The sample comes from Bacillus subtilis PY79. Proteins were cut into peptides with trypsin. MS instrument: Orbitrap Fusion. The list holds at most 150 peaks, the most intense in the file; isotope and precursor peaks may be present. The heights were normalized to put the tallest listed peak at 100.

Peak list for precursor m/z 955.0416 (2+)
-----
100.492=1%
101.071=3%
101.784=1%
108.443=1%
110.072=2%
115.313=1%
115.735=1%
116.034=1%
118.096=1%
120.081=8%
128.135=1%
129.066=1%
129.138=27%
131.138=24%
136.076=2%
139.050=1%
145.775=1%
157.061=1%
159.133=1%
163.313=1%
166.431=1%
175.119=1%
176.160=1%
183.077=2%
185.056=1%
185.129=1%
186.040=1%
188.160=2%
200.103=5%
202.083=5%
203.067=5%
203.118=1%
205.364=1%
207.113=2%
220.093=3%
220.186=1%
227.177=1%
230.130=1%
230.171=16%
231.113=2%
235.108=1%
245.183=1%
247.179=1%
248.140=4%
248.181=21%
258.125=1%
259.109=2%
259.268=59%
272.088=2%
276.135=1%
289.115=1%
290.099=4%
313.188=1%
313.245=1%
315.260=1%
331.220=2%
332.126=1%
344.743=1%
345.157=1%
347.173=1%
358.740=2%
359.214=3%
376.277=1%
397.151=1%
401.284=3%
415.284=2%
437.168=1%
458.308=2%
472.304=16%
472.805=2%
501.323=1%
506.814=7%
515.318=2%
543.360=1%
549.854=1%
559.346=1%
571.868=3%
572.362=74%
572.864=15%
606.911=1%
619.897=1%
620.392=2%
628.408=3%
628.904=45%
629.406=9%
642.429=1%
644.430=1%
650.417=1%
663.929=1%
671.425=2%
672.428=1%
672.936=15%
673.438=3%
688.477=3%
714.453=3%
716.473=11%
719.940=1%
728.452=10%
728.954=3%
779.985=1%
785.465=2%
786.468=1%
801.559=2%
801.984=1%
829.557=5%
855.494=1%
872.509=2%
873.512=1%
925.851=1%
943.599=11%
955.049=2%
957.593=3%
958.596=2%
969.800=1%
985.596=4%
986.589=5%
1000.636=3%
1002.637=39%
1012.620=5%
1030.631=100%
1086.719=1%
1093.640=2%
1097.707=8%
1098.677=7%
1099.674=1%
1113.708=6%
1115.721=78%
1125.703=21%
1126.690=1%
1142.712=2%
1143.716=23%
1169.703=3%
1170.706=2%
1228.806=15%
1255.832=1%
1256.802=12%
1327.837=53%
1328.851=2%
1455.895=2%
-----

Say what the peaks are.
[(101.071, "Imm-Q"), (120.081, "Imm-F"), (128.135, "reporter"), (129.138, "reporter"), (131.138, "reporter"), (185.129, "int IA"), (200.103, "int AQ"), (202.083, "y2-H2O"), (203.067, "y2-NH3"), (207.113, "int FS-CO"), (220.093, "y2"), (227.177, "int LI"), (230.171, "cleaved tag"), (235.108, "int FS"), (248.140, "int QF-CO"), (276.135, "int QF"), (289.115, "y3-H2O"), (290.099, "y3-NH3"), (313.188, "int IAQ"), (331.220, "a1"), (347.173, "int AQF"), (359.214, "b1"), (437.168, "y4-NH3"), (572.362, "b6²⁺"), (572.864, "b6²⁺ 13C"), (619.897, "b7-H2O²⁺"), (620.392, "b7-NH3²⁺"), (628.904, "b7²⁺"), (629.406, "b7²⁺ 13C"), (672.428, "int K[TMT6plex]INS"), (688.477, "a2"), (716.473, "b2"), (719.940, "b9-NH3²⁺"), (728.452, "b9²⁺"), (728.954, "b9²⁺ 13C"), (801.559, "a3"), (801.984, "b10²⁺"), (829.557, "b3"), (943.599, "b4"), (955.049, "precursor²⁺"), (1002.637, "a5"), (1012.620, "b5-H2O"), (1030.631, "b5"), (1115.721, "a6"), (1125.703, "b6-H2O"), (1126.690, "b6-NH3"), (1143.716, "b6"), (1228.806, "a7"), (1256.802, "b7"), (1327.837, "b8"), (1328.851, "b8 13C"), (1455.895, "b9")]

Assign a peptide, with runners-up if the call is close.
[TMT6plex]-EK[TMT6plex]INSLIAQFSNS
Assignment confidence: confident, 99%

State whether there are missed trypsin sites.
Uncut after K2; total 1.

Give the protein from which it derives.
AB hydrolase superfamily protein YisY (yisY, O06734), residues 256 to 268.

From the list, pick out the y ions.
y2.

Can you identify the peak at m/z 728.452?
m/z 728.452 is due to b9²⁺, that is, the first 9 residues (EKINSLIAQ), charge 2+.